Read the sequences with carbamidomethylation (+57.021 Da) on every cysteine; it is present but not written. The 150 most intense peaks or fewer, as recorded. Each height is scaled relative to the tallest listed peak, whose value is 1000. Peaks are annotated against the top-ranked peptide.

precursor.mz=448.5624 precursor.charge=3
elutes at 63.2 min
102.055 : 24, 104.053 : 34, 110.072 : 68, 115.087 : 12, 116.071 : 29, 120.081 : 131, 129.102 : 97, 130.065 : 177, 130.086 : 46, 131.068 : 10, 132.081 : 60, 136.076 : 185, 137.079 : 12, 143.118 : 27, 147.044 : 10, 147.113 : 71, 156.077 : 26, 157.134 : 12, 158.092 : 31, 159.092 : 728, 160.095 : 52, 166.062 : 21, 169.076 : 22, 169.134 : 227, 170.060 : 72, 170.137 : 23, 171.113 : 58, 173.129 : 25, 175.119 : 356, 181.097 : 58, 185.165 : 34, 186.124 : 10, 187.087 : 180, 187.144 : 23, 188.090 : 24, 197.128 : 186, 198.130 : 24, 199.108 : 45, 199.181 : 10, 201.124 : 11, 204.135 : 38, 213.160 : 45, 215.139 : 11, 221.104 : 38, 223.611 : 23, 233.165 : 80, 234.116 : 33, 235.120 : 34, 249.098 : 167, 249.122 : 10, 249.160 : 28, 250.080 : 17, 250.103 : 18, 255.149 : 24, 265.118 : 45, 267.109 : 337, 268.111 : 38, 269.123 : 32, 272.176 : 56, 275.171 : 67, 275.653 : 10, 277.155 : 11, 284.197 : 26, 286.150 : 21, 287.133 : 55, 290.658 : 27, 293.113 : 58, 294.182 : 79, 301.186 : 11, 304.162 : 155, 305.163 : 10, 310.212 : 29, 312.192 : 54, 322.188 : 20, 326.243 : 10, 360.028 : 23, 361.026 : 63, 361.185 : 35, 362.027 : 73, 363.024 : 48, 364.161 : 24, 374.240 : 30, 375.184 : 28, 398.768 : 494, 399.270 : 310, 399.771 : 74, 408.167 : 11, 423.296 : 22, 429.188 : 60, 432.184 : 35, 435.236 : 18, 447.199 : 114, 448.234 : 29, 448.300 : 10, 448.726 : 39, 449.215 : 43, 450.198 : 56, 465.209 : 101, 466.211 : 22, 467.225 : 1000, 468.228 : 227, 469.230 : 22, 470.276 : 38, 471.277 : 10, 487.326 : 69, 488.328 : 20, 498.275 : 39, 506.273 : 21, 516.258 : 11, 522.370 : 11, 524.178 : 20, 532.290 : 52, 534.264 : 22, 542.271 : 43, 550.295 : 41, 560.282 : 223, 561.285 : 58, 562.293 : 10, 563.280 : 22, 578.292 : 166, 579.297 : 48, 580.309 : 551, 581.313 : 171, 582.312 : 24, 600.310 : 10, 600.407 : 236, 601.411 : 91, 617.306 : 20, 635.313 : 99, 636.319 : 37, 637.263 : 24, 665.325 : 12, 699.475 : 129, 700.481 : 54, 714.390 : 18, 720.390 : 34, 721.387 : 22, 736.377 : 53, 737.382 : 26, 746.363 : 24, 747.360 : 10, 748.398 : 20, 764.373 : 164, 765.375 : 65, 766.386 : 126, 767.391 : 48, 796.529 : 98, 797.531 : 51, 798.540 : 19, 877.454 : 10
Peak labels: 175.119 (y1 +R), 304.162 (y2 +E), 467.225 (y3 +Y), 234.116 (y3++), 580.309 (y4 +I), 290.658 (y4++), 766.386 (y5 +W), 267.109 (b2 +EH), 364.161 (b3 +P), 465.209 (b4 +T), 578.292 (b5 +L), 764.373 (b6 +W), 877.454 (b7 +I), 158.092 (y1-NH3), 286.150 (y2-H2O), 287.133 (y2-NH3), 449.215 (y3-H2O), 450.198 (y3-NH3), 563.280 (y4-NH3), 375.184 (y5-NH3++), 249.098 (b2-H2O), 560.282 (b5-H2O), 746.363 (b6-H2O), 102.055 (a1), 550.295 (a5), 736.377 (a6), 171.113 (internal PT-CO), 181.097 (internal PT-H2O), 187.144 (internal TL-CO), 199.108 (internal PT), 215.139 (internal TL), 235.120 (internal HP), 249.160 (internal IY-CO), 265.118 (internal YE-CO), 277.155 (internal IY), 293.113 (internal YE), 294.182 (internal PTL-H2O), 312.192 (internal PTL), 498.275 (internal PTLW), 110.072 (immonium H), 136.076 (immonium Y), 159.092 (immonium W), 137.079 (immonium Y isotope), 160.095 (immonium W isotope), 268.111 (b2 isotope), 305.163 (y2 isotope), 466.211 (b4 isotope), 468.228 (y3 isotope), 469.230 (y3 2nd isotope), 561.285 (b5-H2O isotope), 562.293 (b5-H2O 2nd isotope), 579.297 (b5 isotope), 581.313 (y4 isotope), 582.312 (y4 2nd isotope), 737.382 (a6 isotope), 747.360 (b6-H2O isotope), 765.375 (b6 isotope), 767.391 (y5 isotope)
Best candidate: EHPTLWIYER (confidence 99%)
Modified residues: none
Error: -1.2 ppm
Explained intensity: 56%
Bonds covered: 8 of 9
Neutral mass: 1342.665 Da
Stretches of unproven order: E1-H2
Another precursor seems to contribute: VPVLLVAGK, 2+, precursor 448.30. Ions: 147.113 (y1), 197.128 (b2), 204.135 (y2), 275.171 (y3), 374.240 (y4), 487.326 (y5), 600.407 (y6), 699.475 (y7), 796.529 (y8)

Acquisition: Sample species: Methylocystis hydrogenophila. Experimental condition: strain: SC2; material: cells. Peptides were produced with trypsin as the protease. The peptides were measured on Q Exactive.